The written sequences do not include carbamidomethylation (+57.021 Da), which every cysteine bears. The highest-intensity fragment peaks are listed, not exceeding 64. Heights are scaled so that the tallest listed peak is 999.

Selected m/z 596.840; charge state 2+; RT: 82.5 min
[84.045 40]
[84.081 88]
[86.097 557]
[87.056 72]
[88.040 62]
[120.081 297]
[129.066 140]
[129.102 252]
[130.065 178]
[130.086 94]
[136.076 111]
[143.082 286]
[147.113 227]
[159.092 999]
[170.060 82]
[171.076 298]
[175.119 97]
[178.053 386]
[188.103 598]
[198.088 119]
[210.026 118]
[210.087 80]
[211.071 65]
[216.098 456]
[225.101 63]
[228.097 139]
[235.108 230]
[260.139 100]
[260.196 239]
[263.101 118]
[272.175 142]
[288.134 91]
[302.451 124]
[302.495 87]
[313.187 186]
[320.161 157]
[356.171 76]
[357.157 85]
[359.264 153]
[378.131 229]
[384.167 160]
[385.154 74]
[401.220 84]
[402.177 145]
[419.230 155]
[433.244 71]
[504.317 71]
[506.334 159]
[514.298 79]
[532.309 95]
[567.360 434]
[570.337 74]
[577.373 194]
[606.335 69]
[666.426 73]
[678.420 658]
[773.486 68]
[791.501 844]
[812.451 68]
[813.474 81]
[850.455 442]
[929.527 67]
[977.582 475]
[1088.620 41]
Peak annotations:
  147.11 y1 +K
  260.20 y2 +L
  359.26 y3 +V
  506.33 y4 +F
  577.37 y5 +A
  678.42 y6 +T
  791.50 y7 +L
  977.58 y8 +W
  216.10 b2 +NT
  402.18 b3 +W
  129.10 y1-18
  130.09 y1-17
  773.49 y7-18
  198.09 b2-18
  384.17 b3-18
  385.15 b3-17
  87.06 a1
  188.10 a2
  260.14 internal TW-28
  288.13 internal TW
  320.16 internal TAF
  401.22 internal TWL
  419.23 internal TAFV
  433.24 internal LTAF
  84.08 K-17 immonium
  86.10 L/I immonium
  120.08 F immonium
  159.09 W immonium
Plausible peptides: {"NTWLTAFVLK": "very high"}
Mods: none
Molecular formula: C58H89N13O14
Calculated mass: 1191.6652 Da
Matched intensity: 60%
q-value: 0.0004
Measured neutral mass: 1191.665 Da
Cleavage: one end was not made by the enzyme
Residues whose order the peaks leave open: N1-T2

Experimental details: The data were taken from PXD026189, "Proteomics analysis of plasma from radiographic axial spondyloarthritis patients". Sample species: Homo sapiens. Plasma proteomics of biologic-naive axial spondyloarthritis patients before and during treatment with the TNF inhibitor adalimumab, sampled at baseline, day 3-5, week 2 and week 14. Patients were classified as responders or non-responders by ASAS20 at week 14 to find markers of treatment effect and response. The protease here was trypsin. Measured on Q Exactive HF.